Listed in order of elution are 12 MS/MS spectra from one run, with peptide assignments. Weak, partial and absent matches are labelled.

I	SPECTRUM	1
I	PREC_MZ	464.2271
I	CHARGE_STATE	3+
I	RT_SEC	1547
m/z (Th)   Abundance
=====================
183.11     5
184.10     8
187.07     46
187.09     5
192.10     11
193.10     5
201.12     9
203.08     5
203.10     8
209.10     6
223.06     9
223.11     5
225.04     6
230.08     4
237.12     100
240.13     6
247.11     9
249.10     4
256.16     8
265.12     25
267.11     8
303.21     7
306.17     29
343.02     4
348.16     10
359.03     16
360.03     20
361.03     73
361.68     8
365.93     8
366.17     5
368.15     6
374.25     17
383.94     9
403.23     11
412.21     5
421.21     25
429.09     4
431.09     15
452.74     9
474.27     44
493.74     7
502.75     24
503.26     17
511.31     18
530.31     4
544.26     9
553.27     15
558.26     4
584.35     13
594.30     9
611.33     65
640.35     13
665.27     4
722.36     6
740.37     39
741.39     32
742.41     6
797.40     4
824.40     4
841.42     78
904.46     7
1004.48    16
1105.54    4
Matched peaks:
  403.23 y2 +K(+100.02)R
  474.27 y3 +A
  611.33 y4 +H
  306.17 y4++
  740.37 y5 +E
  841.42 y6 +T
  421.21 y6++
  1004.48 y7 +Y
  502.75 y7++
  1105.54 y8 +T
  553.27 y8++
  187.07 b2 +DA
  594.30 y4-NH3
  722.36 y5-H2O
  361.68 y5-H2O++
  824.40 y6-NH3
  412.21 y6-H2O++
  493.74 y7-H2O++
  544.26 y8-H2O++
  183.11 int(VT-H2O)
  201.12 int(VT)
  209.10 int(HA)
  237.12 int(TY-CO)
  247.11 int(TY-H2O)
  249.10 int(EH-H2O)
  265.12 int(TY)
  267.11 int(EH)
  348.16 int(TYT-H2O)
  366.17 int(TYT)
Plausible peptides:
  DAVTYTEHAK(+100.02)R, probable
Calculated mass: 1389.6525 Da
Error: +5.0 ppm
Intensity explained: 62%
Protein: Histone H4 (H4C1, P62805)
Location: 69-79
Species: Homo sapiens
Measured neutral mass: 1389.659 Da
Residues whose order the peaks leave open: D1-A2, K10-R11

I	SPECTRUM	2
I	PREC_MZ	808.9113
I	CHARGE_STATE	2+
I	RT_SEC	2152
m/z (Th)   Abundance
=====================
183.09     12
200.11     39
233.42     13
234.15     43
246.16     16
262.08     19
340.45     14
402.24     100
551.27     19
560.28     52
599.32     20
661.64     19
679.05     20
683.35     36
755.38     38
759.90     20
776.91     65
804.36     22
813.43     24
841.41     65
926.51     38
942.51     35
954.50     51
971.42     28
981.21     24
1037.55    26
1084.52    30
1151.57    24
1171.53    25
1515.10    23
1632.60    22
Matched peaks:
  234.15 y2 +SK
  402.24 y4 +PA
  200.11 b1 +(+43.01)-R
  683.35 b6
  841.41 b8 +SA
  954.50 b9 +I
  551.27 b10++ +M(+15.99)
  1037.55 b10-CH4SO
  1084.52 b10-NH3
  813.43 a8
  926.51 a9
  776.91 parent-CH4SO++
Plausible peptides:
  (+43.01)-RPISADSAIM(+15.99)NPASK, likely
Measured neutral mass: 1615.808 Da

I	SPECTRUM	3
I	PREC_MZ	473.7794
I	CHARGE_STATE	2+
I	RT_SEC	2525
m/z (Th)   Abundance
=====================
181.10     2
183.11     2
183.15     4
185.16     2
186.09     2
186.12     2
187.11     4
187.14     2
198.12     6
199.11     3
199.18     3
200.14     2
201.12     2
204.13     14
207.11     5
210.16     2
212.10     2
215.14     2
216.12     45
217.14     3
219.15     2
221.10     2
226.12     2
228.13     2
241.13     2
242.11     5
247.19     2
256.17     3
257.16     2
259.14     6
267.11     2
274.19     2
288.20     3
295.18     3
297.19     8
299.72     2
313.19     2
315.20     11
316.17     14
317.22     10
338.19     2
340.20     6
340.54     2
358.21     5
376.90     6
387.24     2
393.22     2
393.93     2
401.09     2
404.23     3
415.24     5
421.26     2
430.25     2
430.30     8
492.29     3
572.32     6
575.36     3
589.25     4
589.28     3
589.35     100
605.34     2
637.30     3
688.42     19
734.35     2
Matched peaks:
  274.19 y2 +VR
  421.26 y3 +F
  492.29 y4 +A
  589.35 y5 +P
  295.18 y5++
  688.42 y6 +V
  259.14 b2 +(+43.01)-SK
  358.21 b3 +V
  228.13 b4++ +P
  257.16 y2-NH3
  404.23 y3-NH3
  572.32 y5-NH3
  241.13 b2-H2O
  242.11 b2-NH3
  340.20 b3-H2O
  316.17 int(PAF)
  415.24 int(VPAF)
Plausible peptides:
  (+43.01)-SKVPAFVR, probable
Calculated mass: 945.5396 Da
Error: +4.9 ppm
Intensity explained: 48%
Protein: Phosphatidylinositol transfer protein beta isoform (PITPNB, P48739)
Location: 66-73
Species: Homo sapiens
Measured neutral mass: 945.544 Da
Residues whose order the peaks leave open: S1-K2, V7-R8

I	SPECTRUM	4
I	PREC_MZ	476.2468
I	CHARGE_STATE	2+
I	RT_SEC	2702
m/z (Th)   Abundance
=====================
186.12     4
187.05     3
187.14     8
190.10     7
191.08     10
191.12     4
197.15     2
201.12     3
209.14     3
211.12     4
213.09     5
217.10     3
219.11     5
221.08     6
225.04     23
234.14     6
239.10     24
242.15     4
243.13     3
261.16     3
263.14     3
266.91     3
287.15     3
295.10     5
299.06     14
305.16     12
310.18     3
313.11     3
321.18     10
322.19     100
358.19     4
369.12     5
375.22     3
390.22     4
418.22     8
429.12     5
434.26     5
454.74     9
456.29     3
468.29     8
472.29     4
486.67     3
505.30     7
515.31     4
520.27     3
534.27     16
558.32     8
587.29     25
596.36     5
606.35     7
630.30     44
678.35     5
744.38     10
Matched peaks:
  322.19 y2 +FR
  534.27 y4 +PD
  191.08 b1 +(+43.01)-F
  418.22 b3 +AR
  630.30 b5 +PD
  305.16 y2-NH3
  744.38 y6-NH3
  390.22 a3
  213.09 int(PD)
Plausible peptides:
  (+43.01)-FARPDFR, likely
Measured neutral mass: 950.479 Da

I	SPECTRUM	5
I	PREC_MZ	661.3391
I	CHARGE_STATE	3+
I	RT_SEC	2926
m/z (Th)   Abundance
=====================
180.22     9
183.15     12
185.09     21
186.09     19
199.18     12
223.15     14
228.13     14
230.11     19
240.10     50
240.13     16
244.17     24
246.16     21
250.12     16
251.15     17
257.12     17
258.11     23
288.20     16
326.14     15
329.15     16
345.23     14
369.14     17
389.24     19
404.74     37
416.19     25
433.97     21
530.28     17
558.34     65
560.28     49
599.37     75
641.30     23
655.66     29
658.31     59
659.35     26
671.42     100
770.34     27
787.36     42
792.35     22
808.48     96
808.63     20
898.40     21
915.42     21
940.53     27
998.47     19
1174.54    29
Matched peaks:
  288.20 y2 +LR
  345.23 y3 +G
  558.34 y5 +NV
  671.42 y6 +L
  808.48 y7 +H
  404.74 y7++
  416.19 b3 +(+43.01)-RSE
  658.31 b5 +LE
  787.36 b6 +E
  915.42 b7 +Q
  1174.54 b9 +QM
  641.30 b5-NH3
  770.34 b6-NH3
  898.40 b7-NH3
  655.66 parent-NH3+++
  223.15 int(HL-CO)
  228.13 int(LN)
  230.11 int(EQ-CO)
  240.10 int(EQ-H2O)
  251.15 int(HL)
  257.12 int(QQ)
  258.11 int(EQ)
Plausible peptides:
  (+43.01)-RSELEEQQMHLNVGLR, likely
Measured neutral mass: 1980.995 Da

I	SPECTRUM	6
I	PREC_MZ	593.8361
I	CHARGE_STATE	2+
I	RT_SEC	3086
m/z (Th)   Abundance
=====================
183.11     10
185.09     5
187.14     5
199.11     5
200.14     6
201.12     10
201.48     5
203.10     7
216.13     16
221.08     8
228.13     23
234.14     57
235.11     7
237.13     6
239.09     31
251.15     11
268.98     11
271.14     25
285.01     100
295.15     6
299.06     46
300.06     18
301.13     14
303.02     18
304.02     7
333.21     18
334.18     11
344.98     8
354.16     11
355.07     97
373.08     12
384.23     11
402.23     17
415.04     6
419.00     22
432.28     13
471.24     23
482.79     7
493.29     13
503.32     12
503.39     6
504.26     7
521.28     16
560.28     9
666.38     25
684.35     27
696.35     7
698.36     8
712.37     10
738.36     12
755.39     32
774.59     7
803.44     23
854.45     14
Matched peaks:
  234.14 y2 +SK
  333.21 y3 +V
  432.28 y4 +V
  503.32 y5 +A
  666.38 y6 +Y
  803.44 y7 +H
  402.23 y7++
  271.14 b2 +(+43.01)-LN
  384.23 b3 +L
  521.28 b4 +H
  684.35 b5 +Y
  755.39 b6 +A
  854.45 b7 +V
  216.13 y2-H2O
  504.26 b4-NH3
  738.36 b6-NH3
  493.29 a4
  334.18 int(YAV)
  471.24 int(HYAV)
Plausible peptides:
  (+43.01)-LNLHYAVVSK, probable
Calculated mass: 1185.6506 Da
Error: +5.9 ppm
Intensity explained: 40%
Protein: Glutamine--tRNA ligase (QARS1, P47897)
Location: 487-496
Species: Homo sapiens
Measured neutral mass: 1185.658 Da
Residues whose order the peaks leave open: L1-N2, S9-K10

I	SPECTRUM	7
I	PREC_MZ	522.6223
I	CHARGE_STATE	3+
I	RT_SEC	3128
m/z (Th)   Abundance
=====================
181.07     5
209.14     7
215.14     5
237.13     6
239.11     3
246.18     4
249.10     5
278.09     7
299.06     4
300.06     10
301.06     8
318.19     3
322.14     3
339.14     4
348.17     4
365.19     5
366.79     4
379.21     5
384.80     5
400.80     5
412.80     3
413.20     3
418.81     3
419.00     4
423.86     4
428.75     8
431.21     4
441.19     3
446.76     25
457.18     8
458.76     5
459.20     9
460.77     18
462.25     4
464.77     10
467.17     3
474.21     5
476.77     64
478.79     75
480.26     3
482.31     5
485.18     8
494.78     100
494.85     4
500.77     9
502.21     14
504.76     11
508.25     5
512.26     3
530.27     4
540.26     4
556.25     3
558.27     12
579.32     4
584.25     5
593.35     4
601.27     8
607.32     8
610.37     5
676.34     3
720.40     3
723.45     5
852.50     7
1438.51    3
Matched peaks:
  246.18 y2 +VK
  482.31 y4 +HV
  610.37 y5 +Q
  723.45 y6 +L
  852.50 y7 +E
  181.07 b1 +(+43.01)-H
  339.14 b3 +TG
  502.21 b4 +Y
  601.27 b5 +V
  593.35 y5-NH3
  413.20 b7-H2O++
  474.21 a4
Plausible peptides:
  (+43.01)-HTGYVIELQHVVK, possible
Measured neutral mass: 1564.845 Da

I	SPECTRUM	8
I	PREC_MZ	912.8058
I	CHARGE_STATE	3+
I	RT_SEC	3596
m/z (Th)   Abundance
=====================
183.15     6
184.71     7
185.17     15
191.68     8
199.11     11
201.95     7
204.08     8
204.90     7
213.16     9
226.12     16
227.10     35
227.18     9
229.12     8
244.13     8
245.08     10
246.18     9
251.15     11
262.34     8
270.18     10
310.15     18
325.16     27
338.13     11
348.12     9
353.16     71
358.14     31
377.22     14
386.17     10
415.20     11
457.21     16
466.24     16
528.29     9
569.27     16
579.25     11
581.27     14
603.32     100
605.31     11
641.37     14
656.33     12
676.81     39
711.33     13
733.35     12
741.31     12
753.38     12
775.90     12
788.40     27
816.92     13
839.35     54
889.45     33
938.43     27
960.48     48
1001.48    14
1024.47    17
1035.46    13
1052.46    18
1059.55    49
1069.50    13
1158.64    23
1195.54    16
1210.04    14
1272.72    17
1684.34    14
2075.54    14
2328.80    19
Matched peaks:
  246.18 y2 +VK
  377.22 y3 +M
  603.32 y5 +PE
  788.40 y7 +GQ
  889.45 y8 +T
  960.48 y9 +A
  1059.55 y10 +V
  1158.64 y11 +V
  353.16 b3 +(+43.01)-TAH
  466.24 b4 +L
  581.27 b5 +D
  839.35 b7 +EE
  938.43 b8 +V
  1052.46 b9 +N
  676.81 b12++ +KGD
  733.35 b13++ +I
  325.16 a3
  1024.47 a9
  185.17 int(LV-CO)
  199.11 int(PE-CO)
  213.16 int(LV)
  226.12 int(QP)
  227.10 int(PE)
  227.18 int(IL)
  229.12 int(LD)
  245.08 int(DE)
  251.15 int(HL)
  358.14 int(PEM)
  415.20 int(NKGD)
  457.21 int(PEMV)
Plausible peptides:
  (+43.01)-TAHLDEEVNKGDILVVATGQPEMVK, probable
Calculated mass: 2735.3800 Da
Error: +5.7 ppm
Intensity explained: 67%
Protein: C-1-tetrahydrofolate synthase, cytoplasmic (MTHFD1, P11586)
Location: 199-223
Species: Homo sapiens
Measured neutral mass: 2735.396 Da
Residues whose order the peaks leave open: T1-H3, K10-D12, G19-Q20, P21-E22, V24-K25

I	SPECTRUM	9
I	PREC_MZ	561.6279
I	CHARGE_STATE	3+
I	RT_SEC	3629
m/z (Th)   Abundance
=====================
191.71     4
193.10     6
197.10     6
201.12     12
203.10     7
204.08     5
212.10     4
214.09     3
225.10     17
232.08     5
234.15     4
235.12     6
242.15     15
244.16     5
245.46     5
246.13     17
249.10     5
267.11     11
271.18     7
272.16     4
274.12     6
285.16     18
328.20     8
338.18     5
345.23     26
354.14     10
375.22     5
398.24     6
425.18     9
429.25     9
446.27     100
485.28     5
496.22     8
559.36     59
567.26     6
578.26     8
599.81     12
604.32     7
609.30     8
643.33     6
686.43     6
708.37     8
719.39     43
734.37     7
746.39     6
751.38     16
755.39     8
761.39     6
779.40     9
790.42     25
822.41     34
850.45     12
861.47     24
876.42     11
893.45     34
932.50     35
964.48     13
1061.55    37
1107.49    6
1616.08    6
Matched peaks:
  345.23 y3 +GLR
  446.27 y4 +T
  559.36 y5 +I
  719.39 y6 +C(+57.02)
  790.42 y7 +A
  861.47 y8 +A
  932.50 y9 +A
  1061.55 y10 +E
  599.81 y11++ +H
  643.33 y12++ +S
  285.16 b2 +(+43.01)-LQ
  398.24 b3 +I
  485.28 b4 +S
  751.38 b6 +HE
  822.41 b7 +A
  893.45 b8 +A
  964.48 b9 +A
  271.18 y2-NH3
  328.20 y3-NH3
  429.25 y4-NH3
  755.39 y14-NH3++
  604.32 b5-H2O
  876.42 b8-NH3
  1107.49 b10-NH3
  197.10 int(SH-CO)
  201.12 int(IS)
  204.08 int(AC(+57.02)-CO)
  225.10 int(SH)
  232.08 int(AC(+57.02))
  242.15 int(QI)
  246.13 int(C(+57.02)I-CO)
  249.10 int(HE-H2O)
  267.11 int(HE)
  272.16 int(ITG)
  274.12 int(C(+57.02)I)
  338.18 int(ISH)
  354.14 int(SHE)
  425.18 int(SHEA)
Plausible peptides:
  (+43.01)-LQISHEAAAC(+57.02)ITGLR, likely
Measured neutral mass: 1681.862 Da

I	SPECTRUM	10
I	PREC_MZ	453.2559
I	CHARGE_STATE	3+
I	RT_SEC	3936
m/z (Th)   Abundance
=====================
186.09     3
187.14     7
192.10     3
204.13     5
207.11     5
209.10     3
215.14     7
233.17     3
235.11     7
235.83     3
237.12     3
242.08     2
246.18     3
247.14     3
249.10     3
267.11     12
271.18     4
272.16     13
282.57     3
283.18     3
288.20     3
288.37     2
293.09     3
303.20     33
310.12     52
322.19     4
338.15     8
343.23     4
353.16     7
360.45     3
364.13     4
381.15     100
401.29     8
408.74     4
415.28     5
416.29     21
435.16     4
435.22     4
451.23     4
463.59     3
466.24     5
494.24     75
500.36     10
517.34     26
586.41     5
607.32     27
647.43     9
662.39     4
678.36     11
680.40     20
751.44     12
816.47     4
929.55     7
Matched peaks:
  246.18 y2 +VK
  303.20 y3 +G
  416.29 y4 +L
  517.34 y5 +T
  680.40 y6 +Y
  751.44 y7 +A
  310.12 b2 +(+43.01)-EH
  381.15 b3 +A
  494.24 b4 +L
  607.32 b5 +L
  678.36 b6 +A
  662.39 y6-H2O
  353.16 a3
  466.24 a4
  187.14 int(TL-CO)
  207.11 int(AY-CO)
  209.10 int(HA)
  215.14 int(TL)
  235.11 int(AY)
  272.16 int(TLG)
  322.19 int(HAL)
  435.22 int(YTLG)
Plausible peptides:
  (+43.01)-EHALLAYTLGVK, probable
Calculated mass: 1356.7402 Da
Error: +4.2 ppm
Intensity explained: 76%
Measured neutral mass: 1356.746 Da
Residues whose order the peaks leave open: E1-H2, V11-K12

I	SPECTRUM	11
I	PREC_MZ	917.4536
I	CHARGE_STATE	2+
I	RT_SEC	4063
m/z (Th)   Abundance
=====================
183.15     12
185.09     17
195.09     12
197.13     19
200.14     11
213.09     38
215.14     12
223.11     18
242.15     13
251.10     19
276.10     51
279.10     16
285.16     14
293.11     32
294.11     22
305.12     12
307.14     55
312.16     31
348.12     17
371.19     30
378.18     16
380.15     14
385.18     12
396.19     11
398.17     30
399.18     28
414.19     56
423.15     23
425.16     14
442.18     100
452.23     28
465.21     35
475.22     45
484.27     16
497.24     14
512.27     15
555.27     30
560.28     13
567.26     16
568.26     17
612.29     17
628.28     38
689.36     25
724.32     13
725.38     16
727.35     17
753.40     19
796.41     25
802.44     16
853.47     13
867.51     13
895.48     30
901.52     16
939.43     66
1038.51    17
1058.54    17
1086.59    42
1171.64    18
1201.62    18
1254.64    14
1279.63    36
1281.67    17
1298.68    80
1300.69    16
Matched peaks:
  307.14 y2 +C(+57.02)K
  378.18 y3 +A
  465.21 y4 +S
  628.28 y5 +Y
  727.35 y6 +V
  939.43 y8 +PD
  1038.51 y9 +V
  1279.63 y12 +GIA
  305.12 b3 +(+43.01)-GFG
  442.18 b4 +H
  555.27 b5 +I
  612.29 b6 +G
  725.38 b7 +I
  796.41 b8 +A
  895.48 b9 +V
  414.19 a4
  242.15 int(GIA)
  312.16 int(VPD)
Plausible peptides:
  (+43.01)-GFGHIGIAVPDVYSAC(+57.02)K, likely
Measured neutral mass: 1832.893 Da

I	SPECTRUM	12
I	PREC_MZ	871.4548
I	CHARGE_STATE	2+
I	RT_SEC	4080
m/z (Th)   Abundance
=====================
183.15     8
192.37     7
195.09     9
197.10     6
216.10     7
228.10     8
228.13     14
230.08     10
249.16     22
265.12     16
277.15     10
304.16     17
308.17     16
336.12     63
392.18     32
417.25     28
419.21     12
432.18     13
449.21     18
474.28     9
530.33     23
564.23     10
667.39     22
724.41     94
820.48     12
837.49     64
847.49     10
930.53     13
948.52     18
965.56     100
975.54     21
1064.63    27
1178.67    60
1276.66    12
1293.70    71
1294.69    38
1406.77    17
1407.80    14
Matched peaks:
  304.16 y2 +ER
  417.25 y3 +L
  530.33 y4 +I
  667.39 y5 +H
  724.41 y6 +G
  837.49 y7 +L
  965.56 y8 +Q
  1064.63 y9 +V
  1178.67 y10 +N
  1293.70 y11 +D
  1406.77 y12 +L
  336.12 b2 +(+43.01)-EY
  449.21 b3 +L
  564.23 b4 +D
  820.48 y7-NH3
  948.52 y8-NH3
  474.28 y8-H2O++
  1276.66 y11-NH3
  195.09 int(GH)
  228.13 int(VQ)
  230.08 int(DN)
  249.16 int(YL-CO)
  277.15 int(YL)
  308.17 int(LGH)
  392.18 int(YLD)
Plausible peptides:
  (+43.01)-EYLDNVQLGHILER, probable
Calculated mass: 1740.8795 Da
Error: +8.9 ppm
Intensity explained: 82%
Protein: ATP-binding cassette sub-family D member 3 (ABCD3, P28288)
Location: 544-557
Species: Homo sapiens
Measured neutral mass: 1740.895 Da
Residues whose order the peaks leave open: E1-Y2, E13-R14

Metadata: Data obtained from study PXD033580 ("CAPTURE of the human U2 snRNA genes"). The sample material stems from Homo sapiens. CRISPR affinity purification in situ of regulatory elements (CAPTURE) was used to identify proteins associated with the tandemly repeated human U2 snRNA genes. HEK293 cells stably expressing biotinylated dCas9 and BirA were transfected with a guide RNA targeting the distal sequence element (DSE, guide 3) or the proximal sequence element (PSE, guide 6), or left without guide as a negative control. Crosslinked chromatin was pulled down with streptavidin and the proteins were identified by mass spectrometry. Sample details: strain: HEK293 stably expressing dCas9BAP and BirA; material: crosslinked chromatin; treatment: no guide (dCas9 alone); extract: streptavidin pull-down of biotinylated dCas9 (CAPTURE). Proteolytic enzyme: trypsin. Measured on Q Exactive (HCD).